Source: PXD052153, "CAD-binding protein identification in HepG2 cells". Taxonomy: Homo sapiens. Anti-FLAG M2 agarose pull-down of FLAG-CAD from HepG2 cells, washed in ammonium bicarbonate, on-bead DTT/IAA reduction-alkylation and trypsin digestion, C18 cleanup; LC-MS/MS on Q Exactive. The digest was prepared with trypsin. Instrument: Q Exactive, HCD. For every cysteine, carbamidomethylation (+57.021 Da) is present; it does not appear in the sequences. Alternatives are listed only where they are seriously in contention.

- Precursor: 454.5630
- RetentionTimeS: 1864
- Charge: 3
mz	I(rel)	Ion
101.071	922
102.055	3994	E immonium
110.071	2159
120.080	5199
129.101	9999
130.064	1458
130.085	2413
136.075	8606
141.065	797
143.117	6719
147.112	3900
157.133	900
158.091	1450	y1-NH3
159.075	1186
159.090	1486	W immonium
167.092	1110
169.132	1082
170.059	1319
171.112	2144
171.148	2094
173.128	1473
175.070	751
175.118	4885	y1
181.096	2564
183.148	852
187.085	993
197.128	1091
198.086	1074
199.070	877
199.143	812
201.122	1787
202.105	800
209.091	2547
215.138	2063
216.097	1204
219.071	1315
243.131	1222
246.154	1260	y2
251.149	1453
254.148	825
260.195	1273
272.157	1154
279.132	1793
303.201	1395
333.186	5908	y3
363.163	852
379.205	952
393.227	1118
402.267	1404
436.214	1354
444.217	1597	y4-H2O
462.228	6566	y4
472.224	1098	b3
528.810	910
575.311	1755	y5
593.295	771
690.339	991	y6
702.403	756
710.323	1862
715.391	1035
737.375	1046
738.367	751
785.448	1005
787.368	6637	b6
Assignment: WRELSDLESAR
Match confidence: firm, 99%
Mods: none; Molecular formula: C58H92N18O20; Precursor mass error: -4.7 ppm; Bond coverage: 7 of 10; Protein: Multifunctional protein CAD (CAD, P27708); Location: 1065-1075; Taxon: Homo sapiens; Observed mass: 1360.667 Da; Order not shown by the fragments: W1-E3, L4-S5